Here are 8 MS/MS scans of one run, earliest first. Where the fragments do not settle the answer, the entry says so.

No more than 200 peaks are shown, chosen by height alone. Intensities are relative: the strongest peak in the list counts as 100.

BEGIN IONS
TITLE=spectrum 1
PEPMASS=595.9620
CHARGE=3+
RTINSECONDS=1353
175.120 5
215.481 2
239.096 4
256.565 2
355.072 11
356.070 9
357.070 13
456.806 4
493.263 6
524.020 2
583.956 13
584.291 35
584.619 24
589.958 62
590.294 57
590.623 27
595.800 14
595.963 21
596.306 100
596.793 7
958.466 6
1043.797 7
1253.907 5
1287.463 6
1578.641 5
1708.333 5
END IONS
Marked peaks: none made
Suggested sequence: unassigned

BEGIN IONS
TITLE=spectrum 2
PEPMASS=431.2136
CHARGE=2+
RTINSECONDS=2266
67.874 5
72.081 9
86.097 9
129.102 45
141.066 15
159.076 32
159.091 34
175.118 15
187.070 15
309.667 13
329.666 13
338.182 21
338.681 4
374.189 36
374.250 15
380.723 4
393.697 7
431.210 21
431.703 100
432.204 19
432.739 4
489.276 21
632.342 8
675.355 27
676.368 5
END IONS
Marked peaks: 175.118 y1, 374.250 y3, 489.276 y4, 675.355 y5, 338.182 y5++, 187.070 b2, 329.666 y5-NH3++, 393.697 y6-H2O++, 159.076 a2, 431.210 prec++, 159.091 immonium W, 338.681 y5++ isotope
Suggested sequence: GEWDAKR
Certainty: 80%

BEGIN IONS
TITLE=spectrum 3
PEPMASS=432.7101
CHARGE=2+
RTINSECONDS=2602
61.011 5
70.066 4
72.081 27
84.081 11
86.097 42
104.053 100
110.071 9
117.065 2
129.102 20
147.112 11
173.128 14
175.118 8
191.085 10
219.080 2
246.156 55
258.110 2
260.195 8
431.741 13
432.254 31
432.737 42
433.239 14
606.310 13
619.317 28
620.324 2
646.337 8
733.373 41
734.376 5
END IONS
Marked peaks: 147.112 y1, 260.195 y2, 646.337 y5, 733.373 y6, 219.080 b2, 129.102 y1-H2O, 191.085 a2, 258.110 EQ internal, 84.081 immonium K-NH3, 86.097 immonium L/I, 104.053 immonium M, 734.376 y6 isotope
Suggested sequence: MSEQELK
Certainty: 65%

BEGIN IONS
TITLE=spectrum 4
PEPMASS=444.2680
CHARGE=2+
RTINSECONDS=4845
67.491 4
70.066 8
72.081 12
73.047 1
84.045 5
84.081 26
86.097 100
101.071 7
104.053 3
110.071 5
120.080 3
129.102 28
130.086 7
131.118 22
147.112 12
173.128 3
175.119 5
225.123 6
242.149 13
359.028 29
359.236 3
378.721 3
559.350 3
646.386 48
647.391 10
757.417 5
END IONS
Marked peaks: 175.119 y1, 359.236 y3, 559.350 y5, 646.386 y6, 242.149 b2, 757.417 y7-NH3, 378.721 y7-H2O++, 225.123 b2-NH3, 84.045 immonium Q-NH3, 86.097 immonium L/I, 101.071 immonium Q, 647.391 y6 isotope
Suggested sequence: LQSSLALR
Certainty: 80%

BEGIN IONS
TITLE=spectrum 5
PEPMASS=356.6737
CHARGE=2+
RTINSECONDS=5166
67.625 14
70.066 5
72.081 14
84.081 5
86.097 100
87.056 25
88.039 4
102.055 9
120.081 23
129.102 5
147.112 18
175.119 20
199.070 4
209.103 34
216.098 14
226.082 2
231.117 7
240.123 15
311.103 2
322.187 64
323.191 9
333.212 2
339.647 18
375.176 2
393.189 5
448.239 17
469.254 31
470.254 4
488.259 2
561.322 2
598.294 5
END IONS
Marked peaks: none made
Suggested sequence: none found

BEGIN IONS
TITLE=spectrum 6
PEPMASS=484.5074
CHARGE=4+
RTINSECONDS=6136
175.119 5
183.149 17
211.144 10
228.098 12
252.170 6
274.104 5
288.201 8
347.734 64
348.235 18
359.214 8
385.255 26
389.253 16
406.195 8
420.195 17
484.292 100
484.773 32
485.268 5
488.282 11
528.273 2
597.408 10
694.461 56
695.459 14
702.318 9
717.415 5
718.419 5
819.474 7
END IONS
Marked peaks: 175.119 y1, 288.201 y2, 488.282 y4, 717.415 y6, 359.214 y6++, 528.273 y14+++, 211.144 b2, 183.149 a2, 274.104 GDT internal
Suggested sequence: IPAAPHLSC(cam)VGDTKAELR
Certainty: 90%

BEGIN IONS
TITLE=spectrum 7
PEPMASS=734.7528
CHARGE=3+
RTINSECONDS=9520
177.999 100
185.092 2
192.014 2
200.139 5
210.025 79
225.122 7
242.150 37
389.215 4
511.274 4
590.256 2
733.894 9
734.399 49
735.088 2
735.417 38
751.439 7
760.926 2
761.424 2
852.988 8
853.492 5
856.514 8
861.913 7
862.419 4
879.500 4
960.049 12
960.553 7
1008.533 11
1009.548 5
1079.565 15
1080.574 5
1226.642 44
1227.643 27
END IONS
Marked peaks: 856.514 y8, 760.926 y15++, 852.988 y17++, 960.049 y19++, 185.092 b2, 200.139 y2-H2O, 761.424 y15++ isotope, 853.492 y17++ isotope, 960.553 y19++ isotope
Suggested sequence: SPVTLALGHDIGGKPVITDLAK
Certainty: 60%

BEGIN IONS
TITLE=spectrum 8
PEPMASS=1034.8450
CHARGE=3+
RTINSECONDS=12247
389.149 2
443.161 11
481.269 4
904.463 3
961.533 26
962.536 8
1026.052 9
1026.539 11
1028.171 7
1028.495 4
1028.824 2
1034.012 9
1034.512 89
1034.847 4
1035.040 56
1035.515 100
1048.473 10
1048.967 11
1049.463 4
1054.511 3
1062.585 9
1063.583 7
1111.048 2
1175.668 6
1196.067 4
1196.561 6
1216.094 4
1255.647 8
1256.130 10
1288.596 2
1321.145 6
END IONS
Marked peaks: none made
Suggested sequence: unknown

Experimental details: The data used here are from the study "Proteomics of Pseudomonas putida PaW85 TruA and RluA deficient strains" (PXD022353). The sample material stems from Pseudomonas putida KT2440. Recorded for this sample: strain: PaW85 (KT2440 isogenic); material: whole cells; genotype: wild type; medium: M9 glucose + casamino acids; time: mid-log phase. Cleavage enzyme: trypsin. The mass spectrometer used for acquisition was LTQ Orbitrap XL.